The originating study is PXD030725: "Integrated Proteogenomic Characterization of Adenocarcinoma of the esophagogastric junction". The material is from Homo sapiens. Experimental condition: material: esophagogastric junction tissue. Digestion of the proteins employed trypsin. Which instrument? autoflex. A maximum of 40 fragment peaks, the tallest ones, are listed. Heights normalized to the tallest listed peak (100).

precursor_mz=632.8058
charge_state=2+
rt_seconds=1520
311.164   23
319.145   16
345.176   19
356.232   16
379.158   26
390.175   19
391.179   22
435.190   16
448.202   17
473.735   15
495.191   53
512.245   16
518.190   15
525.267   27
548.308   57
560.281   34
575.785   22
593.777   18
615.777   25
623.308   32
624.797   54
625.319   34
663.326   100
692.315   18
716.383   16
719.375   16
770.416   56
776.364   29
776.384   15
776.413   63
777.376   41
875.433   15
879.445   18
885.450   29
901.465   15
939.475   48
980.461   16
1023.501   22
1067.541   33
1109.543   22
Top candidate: NHQDPLAVAYH 0.99
Formula: C56H81N17O17
Monoisotopic mass: 1263.5996 Da
Intensity explained: 27%
Bond coverage: 8 of 10
Measured neutral mass: 1263.597 Da
Explained peaks: 319.145 y2 | 390.175 y3 | 473.735 b9++ | 495.191 b4 | 560.281 y5 | 575.785 y10++ | 770.416 y7 | 776.364 b7 | 875.433 b8 | 885.450 y8 | 1109.543 b10